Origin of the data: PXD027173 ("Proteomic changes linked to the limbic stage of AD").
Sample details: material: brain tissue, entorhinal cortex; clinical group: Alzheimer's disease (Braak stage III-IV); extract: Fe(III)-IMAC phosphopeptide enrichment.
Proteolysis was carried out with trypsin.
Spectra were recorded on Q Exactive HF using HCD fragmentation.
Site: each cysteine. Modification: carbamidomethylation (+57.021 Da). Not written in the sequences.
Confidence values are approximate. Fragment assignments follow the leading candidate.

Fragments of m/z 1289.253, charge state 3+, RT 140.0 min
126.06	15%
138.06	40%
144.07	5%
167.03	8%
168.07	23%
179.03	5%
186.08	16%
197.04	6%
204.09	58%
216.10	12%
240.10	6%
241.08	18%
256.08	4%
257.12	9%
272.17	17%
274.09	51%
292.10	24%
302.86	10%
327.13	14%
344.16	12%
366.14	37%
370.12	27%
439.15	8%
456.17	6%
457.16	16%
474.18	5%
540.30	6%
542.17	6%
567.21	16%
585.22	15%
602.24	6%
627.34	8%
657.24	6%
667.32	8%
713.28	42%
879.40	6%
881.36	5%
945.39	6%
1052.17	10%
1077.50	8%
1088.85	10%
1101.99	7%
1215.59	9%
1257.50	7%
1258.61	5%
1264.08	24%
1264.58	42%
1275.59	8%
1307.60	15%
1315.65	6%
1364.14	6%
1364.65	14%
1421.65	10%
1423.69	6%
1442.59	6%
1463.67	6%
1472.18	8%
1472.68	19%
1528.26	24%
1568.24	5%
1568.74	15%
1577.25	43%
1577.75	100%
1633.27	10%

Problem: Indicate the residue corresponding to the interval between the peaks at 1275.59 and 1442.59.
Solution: Gap of 167.00 observed, consistent with residue mass 167.00 for serine (S) with phosphorylation.

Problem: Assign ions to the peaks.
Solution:
272.17 → y(2)
667.32 → y(5)
879.40 → y(7)
1077.50 → y(9)
1275.59 → y(11)
1442.59 → y(12)
881.36 → y(15)++
945.39 → y(17)++
1101.99 → y(20)++
1264.08 → y(24)++
1307.60 → y(25)++
1364.14 → y(26)++
1421.65 → y(27)++
1472.18 → y(28)++
1577.25 → y(30)++
241.08 → b(2)
370.12 → b(3)
457.16 → b(4)
585.22 → b(5)
713.28 → b(6)
1258.61 → y(25)-H3PO4++
1463.67 → y(28)-NH3++
1528.26 → y(30)-H3PO4++
1568.24 → y(30)-H2O++
1568.74 → y(30)-NH3++
439.15 → b(4)-H2O
567.21 → b(5)-H2O
344.16 → int(SQQ)
474.18 → int(EESQ)
540.30 → int(PLTDL)
627.34 → int(PLTDLS)
1264.58 → y(24)++ 13C
1364.65 → y(26)++ 13C
1472.68 → y(28)++ 13C
1577.75 → y(30)++ 13C

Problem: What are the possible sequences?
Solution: [-17.0265]-QEESQQPLTDLSPAGVTVLGAFGDS[+79.9663]PTPTPDHEEPR
Confidence in the match: 90%
Next best: [-17.0265]-QEESQQPLTDLSPAGVTVLGAFGDSPT[+79.9663]PTPDHEEPR (5%)
The doubt is over which residue is modified.

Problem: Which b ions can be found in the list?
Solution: b2, b3, b4, b5 and b6.

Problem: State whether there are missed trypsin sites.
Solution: None.

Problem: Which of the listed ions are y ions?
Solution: y2, y5, y7, y9, y11, y12, y15, y17, y20, y24, y25, y26, y27, y28 and y30.